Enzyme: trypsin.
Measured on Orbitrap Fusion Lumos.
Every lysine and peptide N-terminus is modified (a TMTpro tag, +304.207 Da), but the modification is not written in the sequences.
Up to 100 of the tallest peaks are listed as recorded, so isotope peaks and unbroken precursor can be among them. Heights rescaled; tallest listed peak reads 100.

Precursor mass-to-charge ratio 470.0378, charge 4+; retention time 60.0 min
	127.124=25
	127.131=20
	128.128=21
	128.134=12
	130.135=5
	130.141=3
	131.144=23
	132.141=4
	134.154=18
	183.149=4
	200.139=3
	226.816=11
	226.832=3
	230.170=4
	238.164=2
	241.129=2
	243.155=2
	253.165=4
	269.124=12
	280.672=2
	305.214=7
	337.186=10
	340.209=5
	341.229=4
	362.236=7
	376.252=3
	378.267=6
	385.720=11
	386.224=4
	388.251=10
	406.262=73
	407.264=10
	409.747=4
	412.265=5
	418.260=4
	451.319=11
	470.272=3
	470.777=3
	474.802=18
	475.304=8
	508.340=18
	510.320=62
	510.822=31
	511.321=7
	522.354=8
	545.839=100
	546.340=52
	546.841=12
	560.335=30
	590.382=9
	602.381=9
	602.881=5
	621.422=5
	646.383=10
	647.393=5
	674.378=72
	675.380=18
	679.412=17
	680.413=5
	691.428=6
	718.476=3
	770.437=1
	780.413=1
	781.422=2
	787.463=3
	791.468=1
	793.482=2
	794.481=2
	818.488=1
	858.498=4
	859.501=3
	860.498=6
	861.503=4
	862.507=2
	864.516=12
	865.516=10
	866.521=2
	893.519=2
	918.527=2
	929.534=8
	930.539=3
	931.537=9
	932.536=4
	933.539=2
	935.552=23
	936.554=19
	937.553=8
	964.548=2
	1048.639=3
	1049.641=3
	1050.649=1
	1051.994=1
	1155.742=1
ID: TPGNIAAIRPMK (99%)
Modifications: only the fixed ones | Molecular formula: C71[13C]14H147N19[15N]4O21S | Calculated mass: 1876.1214 Da | Error: +0.4 ppm | Share of listed intensity explained: 74% | Bonds covered: 9 of 11 | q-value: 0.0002 | Observed mass: 1876.122 Da | Order taken from the database: P2-G3, P10-M11
Assigned peaks:
  545.839 y7^2+
  406.262 b1
  674.378 b4
  510.320 y6^2+
  546.340 y7^2+ iso1
  510.822 y6^2+ iso1
  560.335 b3
  127.124 reporter
  131.144 reporter
  128.128 reporter
  127.131 reporter
  474.802 y5^2+
  134.154 reporter
  675.380 b4 iso1
  679.412 y3
  128.134 reporter
  269.124 PGN internal
  546.841 y7^2+ iso2
  451.319 y1
  407.264 b1 iso1
  646.383 a4
  602.381 y8^2+
  475.304 y5^2+ iso1
  929.534 b7
  511.321 y6^2+ iso2
  305.214 tag ion
  378.267 a1
  130.135 reporter
  680.413 y3 iso1
  412.265 AAIR internal
  602.881 y8^2+ iso1
  340.209 y3^2+
  341.229 AIR internal
  858.498 b6
  418.260 y4^2+
  409.747 y4-17^2+
  132.141 reporter
  859.501 b6 iso1
  930.539 b7 iso1
  130.141 reporter
  787.463 b5
  818.488 y4-17
  770.437 b5-17
Another precursor seems to contribute: TLATPIGK, 3+, precursor 470.31. Ions: y2 508.340, b3 590.382, y3 621.422, b4 691.428, y4 718.476